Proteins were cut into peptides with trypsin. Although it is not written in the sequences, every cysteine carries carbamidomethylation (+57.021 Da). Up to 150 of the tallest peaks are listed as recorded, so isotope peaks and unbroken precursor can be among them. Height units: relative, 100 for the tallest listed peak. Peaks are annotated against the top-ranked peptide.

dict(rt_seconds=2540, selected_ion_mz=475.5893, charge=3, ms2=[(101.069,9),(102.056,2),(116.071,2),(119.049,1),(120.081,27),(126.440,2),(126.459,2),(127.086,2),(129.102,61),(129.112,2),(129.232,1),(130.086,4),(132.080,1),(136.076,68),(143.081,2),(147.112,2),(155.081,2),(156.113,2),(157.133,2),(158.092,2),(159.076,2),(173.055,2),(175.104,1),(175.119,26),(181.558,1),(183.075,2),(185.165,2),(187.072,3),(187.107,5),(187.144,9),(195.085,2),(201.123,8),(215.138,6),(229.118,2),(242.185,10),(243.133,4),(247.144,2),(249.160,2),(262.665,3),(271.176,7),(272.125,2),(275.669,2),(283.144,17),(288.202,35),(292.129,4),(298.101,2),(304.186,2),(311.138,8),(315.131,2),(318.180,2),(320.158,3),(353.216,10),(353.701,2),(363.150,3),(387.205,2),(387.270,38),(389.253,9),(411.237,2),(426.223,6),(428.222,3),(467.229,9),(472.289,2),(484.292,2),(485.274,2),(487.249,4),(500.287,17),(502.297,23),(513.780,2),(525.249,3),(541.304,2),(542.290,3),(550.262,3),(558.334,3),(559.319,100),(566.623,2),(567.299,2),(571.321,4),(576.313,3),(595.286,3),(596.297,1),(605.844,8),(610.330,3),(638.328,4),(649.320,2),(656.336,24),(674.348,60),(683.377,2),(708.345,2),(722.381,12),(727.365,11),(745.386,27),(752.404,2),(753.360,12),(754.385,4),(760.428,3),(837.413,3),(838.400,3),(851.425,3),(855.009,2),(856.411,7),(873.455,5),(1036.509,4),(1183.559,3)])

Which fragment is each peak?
[(175.119, "y1"), (288.202, "y2"), (387.270, "y3"), (502.297, "y4"), (559.319, "y5"), (674.348, "y6"), (745.386, "y7"), (873.455, "y8"), (1036.509, "y9"), (1183.559, "y10"), (656.336, "y11(2+)"), (242.185, "b2"), (389.253, "b3"), (158.092, "y1-NH3"), (271.176, "y2-NH3"), (485.274, "y4-NH3"), (542.290, "y5-NH3"), (727.365, "y7-H2O"), (856.411, "y8-NH3"), (428.222, "y8-H2O(2+)"), (159.076, "internal-AD-CO"), (173.055, "internal-DG"), (187.072, "internal-AD"), (272.125, "internal-GN(+0.98)V"), (283.144, "internal-FY-CO"), (292.129, "internal-YQ"), (311.138, "internal-FY"), (315.131, "internal-QAD"), (101.069, "immonium Q"), (120.081, "immonium F"), (129.112, "immonium R"), (136.076, "immonium Y")]

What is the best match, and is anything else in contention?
{"IKFYQADGN(+0.98)VLR": 0.99}